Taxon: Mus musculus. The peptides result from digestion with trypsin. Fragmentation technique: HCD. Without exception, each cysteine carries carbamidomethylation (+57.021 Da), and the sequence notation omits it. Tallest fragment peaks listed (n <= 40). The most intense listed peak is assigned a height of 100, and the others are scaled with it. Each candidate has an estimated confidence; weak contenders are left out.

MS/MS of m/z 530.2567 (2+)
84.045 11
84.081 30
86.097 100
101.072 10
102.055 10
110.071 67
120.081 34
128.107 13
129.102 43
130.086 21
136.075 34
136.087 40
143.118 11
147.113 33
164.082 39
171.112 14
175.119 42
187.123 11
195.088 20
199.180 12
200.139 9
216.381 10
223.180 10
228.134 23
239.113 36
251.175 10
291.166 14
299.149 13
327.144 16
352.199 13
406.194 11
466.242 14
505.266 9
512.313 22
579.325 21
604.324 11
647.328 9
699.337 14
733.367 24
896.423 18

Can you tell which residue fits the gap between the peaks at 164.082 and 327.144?
Spacing 163.062 -> tyrosine (Y), residue mass 163.063.

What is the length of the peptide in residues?
Its length is 8 residues.

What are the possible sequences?
[+26.0157]-HYEMLANR (prob. 0.85)

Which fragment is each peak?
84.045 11 E-H2O immonium
84.081 30 unassigned
86.097 100 L/I immonium
101.072 10 unassigned
102.055 10 E immonium
110.071 67 H immonium
120.081 34 unassigned
128.107 13 unassigned
129.102 43 unassigned
130.086 21 unassigned
136.075 34 Y immonium
136.087 40 a1
143.118 11 unassigned
147.113 33 unassigned
164.082 39 b1
171.112 14 unassigned
175.119 42 y1
187.123 11 unassigned
195.088 20 unassigned
199.180 12 unassigned
200.139 9 unassigned
216.381 10 unassigned
223.180 10 unassigned
228.134 23 unassigned
239.113 36 unassigned
251.175 10 unassigned
291.166 14 unassigned
299.149 13 a2
327.144 16 b2
352.199 13 unassigned
406.194 11 unassigned
466.242 14 unassigned
505.266 9 unassigned
512.313 22 unassigned
579.325 21 unassigned
604.324 11 y5
647.328 9 unassigned
699.337 14 unassigned
733.367 24 y6
896.423 18 y7

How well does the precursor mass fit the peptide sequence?
The deviation from the calculated m/z of 530.2557 is +2.0 ppm.

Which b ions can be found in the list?
b1 and b2.

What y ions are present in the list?
y1, y5, y6 and y7.